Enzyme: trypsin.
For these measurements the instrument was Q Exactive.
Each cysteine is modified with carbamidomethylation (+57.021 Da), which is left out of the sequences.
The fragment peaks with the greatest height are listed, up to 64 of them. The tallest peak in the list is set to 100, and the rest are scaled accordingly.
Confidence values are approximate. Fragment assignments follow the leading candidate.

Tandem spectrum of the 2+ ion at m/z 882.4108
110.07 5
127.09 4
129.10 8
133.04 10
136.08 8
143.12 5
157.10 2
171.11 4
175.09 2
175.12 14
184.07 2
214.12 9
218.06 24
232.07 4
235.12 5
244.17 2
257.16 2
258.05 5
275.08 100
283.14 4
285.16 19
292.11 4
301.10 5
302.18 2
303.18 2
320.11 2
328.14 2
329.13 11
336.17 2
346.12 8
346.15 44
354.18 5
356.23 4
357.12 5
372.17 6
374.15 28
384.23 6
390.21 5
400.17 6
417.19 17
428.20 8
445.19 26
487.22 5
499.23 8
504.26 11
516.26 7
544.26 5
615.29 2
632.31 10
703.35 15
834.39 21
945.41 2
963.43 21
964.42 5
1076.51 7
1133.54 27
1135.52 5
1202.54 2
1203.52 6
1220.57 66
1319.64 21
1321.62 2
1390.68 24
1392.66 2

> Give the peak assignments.
internal GV-CO at 129.10, a1 at 133.04, internal VA-CO at 143.12, internal GV at 157.10, internal VA at 171.11, y1 at 175.12, internal GGV at 214.12, b2 at 218.06, b3 at 275.08, internal GGVA at 285.16, y2 at 303.18, a4 at 346.15, b4 at 374.15, y3 at 390.21, a5 at 417.19, b5 at 445.19, y4-NH3 at 487.22, y4 at 504.26, a6 at 516.26, b6 at 544.26, y5-NH3 at 615.29, y5 at 632.31, y6 at 703.35, y7 at 834.39, y8 at 963.43, y9 at 1076.51, y10 at 1133.54, y11 at 1220.57, y12 at 1319.64, y13 at 1390.68

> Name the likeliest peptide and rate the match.
CGGVAVSGLEMAQNSQR
Est. probability: 99%

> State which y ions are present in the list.
y1, y2, y3, y4, y5, y6, y7, y8, y9, y10, y11, y12 and y13.

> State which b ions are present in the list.
b2, b3, b4, b5 and b6.